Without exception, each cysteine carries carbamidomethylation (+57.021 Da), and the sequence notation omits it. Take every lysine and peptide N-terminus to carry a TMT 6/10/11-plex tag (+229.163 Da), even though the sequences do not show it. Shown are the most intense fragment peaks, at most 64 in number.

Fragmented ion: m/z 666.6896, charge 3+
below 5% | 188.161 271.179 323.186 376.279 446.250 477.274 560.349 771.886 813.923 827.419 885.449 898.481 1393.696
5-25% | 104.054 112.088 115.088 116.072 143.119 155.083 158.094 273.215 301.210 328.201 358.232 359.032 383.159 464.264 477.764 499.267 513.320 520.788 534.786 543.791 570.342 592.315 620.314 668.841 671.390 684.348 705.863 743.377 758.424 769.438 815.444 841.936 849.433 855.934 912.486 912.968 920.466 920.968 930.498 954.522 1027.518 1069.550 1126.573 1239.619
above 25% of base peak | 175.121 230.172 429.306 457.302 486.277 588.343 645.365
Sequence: AGVMGPP(+15.99)GN(+0.98)RGSTGPAGIR 0.98
Elemental formula: C80[13C]4H141N26[15N]O27S | Source protein: Collagen alpha-2(I) chain (Col1a2, Q01149) | Residues whose order the peaks leave open: P6-G8, P15-A16
Explained peaks: 486.277 y10^2, 645.365 b5, 457.302 b3, 175.121 y1, 230.172 whole tag, 588.343 b4, 429.306 a3, 815.444 y9, 358.232 b2, 855.934 b17^2, 477.764 y10-NH3^2, 1027.518 b9, 158.094 y1-NH3, 570.342 y6, 301.210 b1, 1239.619 y13-NH3, 743.377 b14^2, 668.841 y14-NH3^2, 954.522 y10-NH3, 273.215 a1, 104.054 imm(M), 705.863 y15^2, 534.786 y11-H2O^2, 543.791 y11^2, 112.088 imm(R-NH3), 513.320 y5, 849.433 y18^2, 155.083 internal-GP, 912.486 b8, 620.314 y13-NH3^2, 383.159 internal-PP(+15.99)GN(+0.98), 1069.550 y11-NH3, 592.315 b10^2, 1126.573 y12-NH3, 671.390 y7, 758.424 y8, 328.201 y3-NH3, 271.179 y2-NH3, 477.274 y10-H2O^2, 1393.696 y15-NH3, 560.349 a4, 827.419 b16^2

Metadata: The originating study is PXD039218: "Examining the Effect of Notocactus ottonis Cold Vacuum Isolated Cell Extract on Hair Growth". Sample conditions: organism: Mus musculus; material: skin; treatment: vehicle (propylene glycol, ethanol, water); time: 1 week; fraction: 4. Proteins were digested with trypsin. The fragmentation method was HCD, and the measurements were made on Q Exactive.